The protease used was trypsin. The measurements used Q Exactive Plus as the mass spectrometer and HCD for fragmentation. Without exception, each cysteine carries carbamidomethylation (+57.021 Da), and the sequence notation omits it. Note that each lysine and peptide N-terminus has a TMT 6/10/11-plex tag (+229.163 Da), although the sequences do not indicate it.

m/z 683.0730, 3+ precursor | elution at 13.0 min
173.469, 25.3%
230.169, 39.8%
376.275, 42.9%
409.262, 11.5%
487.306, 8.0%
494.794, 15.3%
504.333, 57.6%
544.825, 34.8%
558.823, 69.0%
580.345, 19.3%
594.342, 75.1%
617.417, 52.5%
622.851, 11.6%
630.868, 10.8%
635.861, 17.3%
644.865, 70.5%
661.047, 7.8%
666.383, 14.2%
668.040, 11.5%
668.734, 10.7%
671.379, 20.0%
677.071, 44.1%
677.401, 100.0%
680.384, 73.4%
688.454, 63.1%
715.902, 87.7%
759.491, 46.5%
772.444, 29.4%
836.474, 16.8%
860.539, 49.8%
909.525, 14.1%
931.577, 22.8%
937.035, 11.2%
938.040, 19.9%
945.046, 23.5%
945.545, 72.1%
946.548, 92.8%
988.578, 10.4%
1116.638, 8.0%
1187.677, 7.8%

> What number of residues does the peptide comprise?
It has 13 residues.

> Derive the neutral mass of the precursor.
The expression (m/z − 1.00728) × 3 evaluates to 2046.197 Da.

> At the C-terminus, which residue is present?
K, that is, lysine.

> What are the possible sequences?
TKEGNQATAALQK
Posterior probability: 99%
Next best: -

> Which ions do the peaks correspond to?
[(376.275, "y1"), (504.333, "y2"), (617.417, "y3"), (688.454, "y4"), (759.491, "y5"), (860.539, "y6"), (931.577, "y7"), (409.262, "b3++"), (988.578, "b5"), (494.794, "b5++"), (1116.638, "b6"), (558.823, "b6++"), (1187.677, "b7"), (594.342, "b7++"), (644.865, "b8++"), (680.384, "b9++"), (715.902, "b10++"), (772.444, "b11++"), (836.474, "b12++"), (487.306, "y2-NH3"), (635.861, "b8-H2O++"), (671.379, "b9-H2O++"), (677.071, "precursor-H2O+++"), (677.401, "precursor-NH3+++"), (230.169, "cleaved tag")]

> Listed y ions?
y1, y2, y3, y4, y5, y6 and y7.

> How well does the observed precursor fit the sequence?
With a calculated m/z of 683.0753, the error comes to -3.4 ppm.